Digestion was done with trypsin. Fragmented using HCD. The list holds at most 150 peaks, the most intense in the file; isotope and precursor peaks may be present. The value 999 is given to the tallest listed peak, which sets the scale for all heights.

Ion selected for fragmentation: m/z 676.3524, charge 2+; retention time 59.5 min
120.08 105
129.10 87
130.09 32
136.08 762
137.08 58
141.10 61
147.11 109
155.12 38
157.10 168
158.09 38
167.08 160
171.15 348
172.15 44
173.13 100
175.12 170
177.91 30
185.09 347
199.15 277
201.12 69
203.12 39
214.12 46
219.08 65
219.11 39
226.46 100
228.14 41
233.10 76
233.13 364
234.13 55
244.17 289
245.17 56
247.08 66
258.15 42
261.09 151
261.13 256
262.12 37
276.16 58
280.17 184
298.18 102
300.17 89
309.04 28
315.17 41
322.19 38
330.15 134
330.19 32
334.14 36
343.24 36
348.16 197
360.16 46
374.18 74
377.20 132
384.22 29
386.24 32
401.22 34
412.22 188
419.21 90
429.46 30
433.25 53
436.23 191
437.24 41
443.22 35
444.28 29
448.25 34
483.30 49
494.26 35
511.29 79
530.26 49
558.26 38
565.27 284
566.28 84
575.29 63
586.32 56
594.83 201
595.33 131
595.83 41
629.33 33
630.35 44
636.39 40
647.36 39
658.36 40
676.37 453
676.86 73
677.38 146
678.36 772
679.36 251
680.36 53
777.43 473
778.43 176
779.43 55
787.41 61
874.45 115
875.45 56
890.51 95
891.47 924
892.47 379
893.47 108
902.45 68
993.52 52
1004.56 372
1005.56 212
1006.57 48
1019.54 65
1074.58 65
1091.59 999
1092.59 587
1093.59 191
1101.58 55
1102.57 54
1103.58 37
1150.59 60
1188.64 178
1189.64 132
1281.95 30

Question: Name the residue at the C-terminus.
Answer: Arginine, symbol R.

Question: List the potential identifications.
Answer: YPSLNVLENFR (0.99)

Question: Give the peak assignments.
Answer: F immonium 120.08; Y immonium 136.08; Y immonium iso1 137.08; int(PS-CO) 157.10; y1-NH3 158.09; int(PS-H2O) 167.08; int(SL-CO) 173.13; y1 175.12; int(PS) 185.09; int(SL) 201.12; int(NV) 214.12; int(LN) 228.14; a2 233.13; a2 iso1 234.13; b2 261.13; int(PSL-H2O) 280.17; int(PSL) 298.18; int(SLN) 315.17; y2 322.19; b3-H2O 330.15; b3 348.16; int(PSLN) 412.22; y3-NH3 419.21; y3 436.23; y3 iso1 437.24; y8-NH3++ 494.26; int(PSLNV) 511.29; b5-NH3 558.26; y4 565.27; b5 575.29; y10++ 594.83; y10++ iso1 595.33; y10++ iso2 595.83; y5 678.36; y5 iso1 679.36; y5 iso2 680.36; y6 777.43; y6 iso1 778.43; y6 iso2 779.43; y7-NH3 874.45; y7-NH3 iso1 875.45; y7 891.47; y7 iso1 892.47; y7 iso2 893.47; y8 1004.56; y8 iso1 1005.56; y8 iso2 1006.57; y9 1091.59; y9 iso1 1092.59; y9 iso2 1093.59; y10 1188.64; y10 iso1 1189.64

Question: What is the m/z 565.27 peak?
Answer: Assignment for m/z 565.27: y4, i.e. the last 4 residues (ENFR), charge 1+.

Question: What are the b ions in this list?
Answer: b2, b3 and b5.

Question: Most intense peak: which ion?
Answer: Peak at m/z 1091.59, assigned y9: the last 9 residues (SLNVLENFR), charge 1+.

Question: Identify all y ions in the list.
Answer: y1, y2, y3, y4, y5, y6, y7, y8, y9 and y10.